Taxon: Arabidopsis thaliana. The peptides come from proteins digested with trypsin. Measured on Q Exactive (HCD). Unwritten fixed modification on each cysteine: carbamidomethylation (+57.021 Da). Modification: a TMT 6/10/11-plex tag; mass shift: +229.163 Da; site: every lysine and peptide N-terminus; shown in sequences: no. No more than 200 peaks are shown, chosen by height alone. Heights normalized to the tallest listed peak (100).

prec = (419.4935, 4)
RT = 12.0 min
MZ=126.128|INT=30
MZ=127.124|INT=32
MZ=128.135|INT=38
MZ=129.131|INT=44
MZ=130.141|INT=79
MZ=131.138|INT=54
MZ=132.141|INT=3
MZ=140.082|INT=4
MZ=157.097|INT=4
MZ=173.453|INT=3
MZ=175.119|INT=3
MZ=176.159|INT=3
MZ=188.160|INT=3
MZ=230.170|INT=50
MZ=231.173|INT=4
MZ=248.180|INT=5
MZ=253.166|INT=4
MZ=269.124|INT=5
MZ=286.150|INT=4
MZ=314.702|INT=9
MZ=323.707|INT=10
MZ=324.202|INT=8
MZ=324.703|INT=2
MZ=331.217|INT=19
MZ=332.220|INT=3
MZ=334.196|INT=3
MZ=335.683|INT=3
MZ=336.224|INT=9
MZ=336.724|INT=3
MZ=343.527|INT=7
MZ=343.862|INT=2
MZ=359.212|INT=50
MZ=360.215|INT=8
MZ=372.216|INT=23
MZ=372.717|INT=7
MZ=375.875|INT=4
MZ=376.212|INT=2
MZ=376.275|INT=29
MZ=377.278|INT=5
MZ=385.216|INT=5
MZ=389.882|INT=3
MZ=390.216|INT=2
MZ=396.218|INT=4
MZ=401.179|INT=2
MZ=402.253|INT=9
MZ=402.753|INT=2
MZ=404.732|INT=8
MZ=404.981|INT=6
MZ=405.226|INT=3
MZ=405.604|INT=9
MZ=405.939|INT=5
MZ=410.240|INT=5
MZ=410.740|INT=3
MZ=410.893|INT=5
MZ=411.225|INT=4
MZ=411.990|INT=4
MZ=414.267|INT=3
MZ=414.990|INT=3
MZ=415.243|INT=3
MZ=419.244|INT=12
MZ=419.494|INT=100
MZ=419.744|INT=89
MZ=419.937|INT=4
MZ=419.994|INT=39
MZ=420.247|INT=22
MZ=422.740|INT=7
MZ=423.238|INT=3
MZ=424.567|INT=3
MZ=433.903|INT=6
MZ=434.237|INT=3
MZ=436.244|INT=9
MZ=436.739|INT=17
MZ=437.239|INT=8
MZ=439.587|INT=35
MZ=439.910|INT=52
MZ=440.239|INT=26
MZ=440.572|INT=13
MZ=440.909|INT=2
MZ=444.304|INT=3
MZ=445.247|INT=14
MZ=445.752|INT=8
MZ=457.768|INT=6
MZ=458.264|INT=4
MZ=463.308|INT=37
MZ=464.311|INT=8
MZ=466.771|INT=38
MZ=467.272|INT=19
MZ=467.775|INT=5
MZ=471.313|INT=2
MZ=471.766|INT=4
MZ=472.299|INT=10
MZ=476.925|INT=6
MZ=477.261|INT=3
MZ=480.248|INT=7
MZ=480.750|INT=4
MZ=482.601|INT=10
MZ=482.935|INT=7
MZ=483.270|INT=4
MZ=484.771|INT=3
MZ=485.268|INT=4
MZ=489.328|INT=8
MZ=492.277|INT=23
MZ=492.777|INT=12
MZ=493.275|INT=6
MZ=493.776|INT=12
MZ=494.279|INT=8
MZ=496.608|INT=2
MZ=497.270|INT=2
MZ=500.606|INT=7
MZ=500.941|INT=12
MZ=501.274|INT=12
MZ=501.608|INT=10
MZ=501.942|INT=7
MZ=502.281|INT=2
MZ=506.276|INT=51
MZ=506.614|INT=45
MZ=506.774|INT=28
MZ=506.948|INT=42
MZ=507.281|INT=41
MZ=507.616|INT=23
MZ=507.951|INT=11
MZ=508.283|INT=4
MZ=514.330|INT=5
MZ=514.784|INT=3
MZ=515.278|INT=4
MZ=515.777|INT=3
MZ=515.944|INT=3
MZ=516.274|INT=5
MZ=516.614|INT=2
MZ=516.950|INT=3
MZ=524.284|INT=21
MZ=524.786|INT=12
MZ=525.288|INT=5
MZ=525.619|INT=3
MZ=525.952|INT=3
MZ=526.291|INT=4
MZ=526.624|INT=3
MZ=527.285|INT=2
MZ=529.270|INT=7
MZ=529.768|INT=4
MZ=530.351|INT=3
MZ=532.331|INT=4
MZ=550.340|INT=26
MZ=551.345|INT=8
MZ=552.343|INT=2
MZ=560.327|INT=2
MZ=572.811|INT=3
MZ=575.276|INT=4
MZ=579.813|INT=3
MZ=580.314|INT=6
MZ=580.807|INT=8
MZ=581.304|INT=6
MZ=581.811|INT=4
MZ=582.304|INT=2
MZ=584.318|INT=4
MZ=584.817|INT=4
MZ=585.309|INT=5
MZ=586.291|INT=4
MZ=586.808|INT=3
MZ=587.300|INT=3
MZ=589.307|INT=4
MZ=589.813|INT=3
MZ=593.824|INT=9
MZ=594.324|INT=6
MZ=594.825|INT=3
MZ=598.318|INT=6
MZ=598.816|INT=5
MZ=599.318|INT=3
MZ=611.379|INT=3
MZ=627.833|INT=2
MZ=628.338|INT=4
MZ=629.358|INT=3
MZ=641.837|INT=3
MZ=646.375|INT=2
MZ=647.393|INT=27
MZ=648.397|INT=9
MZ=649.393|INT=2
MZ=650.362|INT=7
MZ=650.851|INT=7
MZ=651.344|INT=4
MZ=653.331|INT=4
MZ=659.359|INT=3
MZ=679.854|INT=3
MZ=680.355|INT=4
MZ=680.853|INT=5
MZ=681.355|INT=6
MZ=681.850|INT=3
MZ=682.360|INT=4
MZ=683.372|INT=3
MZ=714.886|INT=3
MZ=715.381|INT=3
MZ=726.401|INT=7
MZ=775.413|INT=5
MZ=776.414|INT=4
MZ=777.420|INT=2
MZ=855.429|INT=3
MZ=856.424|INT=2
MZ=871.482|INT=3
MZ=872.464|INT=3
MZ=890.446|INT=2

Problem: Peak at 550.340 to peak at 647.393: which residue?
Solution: The step is 97.053; proline (P) has residue mass 97.053 and matches it.

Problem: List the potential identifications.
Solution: ELRDERPSSK
Reliability: very high, 99%

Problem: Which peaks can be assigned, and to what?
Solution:
mz,ion
126.128,reporter
127.124,reporter
128.135,reporter
129.131,reporter
130.141,reporter
131.138,reporter
132.141,reporter iso1
230.170,intact tag
231.173,intact tag iso1
286.150,int. ER
314.702,b3++
324.202,y4++
324.703,y4++ iso1
331.217,a1
332.220,a1 iso1
343.527,b6+++
343.862,b6+++ iso1
359.212,b1
360.215,b1 iso1
372.216,b4++
372.717,b4++ iso1
375.875,b7+++
376.212,b7+++ iso1
376.275,y1
377.278,y1 iso1
385.216,int. LRD
401.179,int. RDE
402.253,y5++
402.753,y5++ iso1
414.990,parent-H2O++++
415.243,parent-H2O++++ iso1
419.494,parent++++
419.744,parent++++ iso1
419.994,parent++++ iso2
420.247,parent++++ iso3
433.903,b9+++
434.237,b9+++ iso1
436.739,b5++
437.239,b5++ iso1
439.587,y9+++
444.304,a2
457.768,y6-H2O++
463.308,y2
464.311,y2 iso1
466.771,y6++
467.272,y6++ iso1
467.775,y6++ iso2
472.299,b2
506.276,b6-NH3++
506.774,b6-NH3++ iso1
514.784,b6++
515.278,y7-H2O++
515.777,y7-H2O++ iso1
524.284,y7++
524.786,y7++ iso1
525.288,y7++ iso2
532.331,y3-H2O
550.340,y3
551.345,y3 iso1
593.824,y8-NH3++
594.324,y8-NH3++ iso1
594.825,y8-NH3++ iso2
598.318,b8-NH3++
598.816,b8-NH3++ iso1
599.318,b8-NH3++ iso2
641.837,b9-NH3++
647.393,y4
648.397,y4 iso1
650.362,y9-NH3++
726.401,b4-NH3
872.464,b5

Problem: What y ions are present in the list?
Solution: y1, y2, y3, y4, y5, y6, y7 and y9.

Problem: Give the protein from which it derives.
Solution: F9D12.8 protein (F9D12.8, O81493), residues 54 to 63 (other genes whose proteins hold it: 2).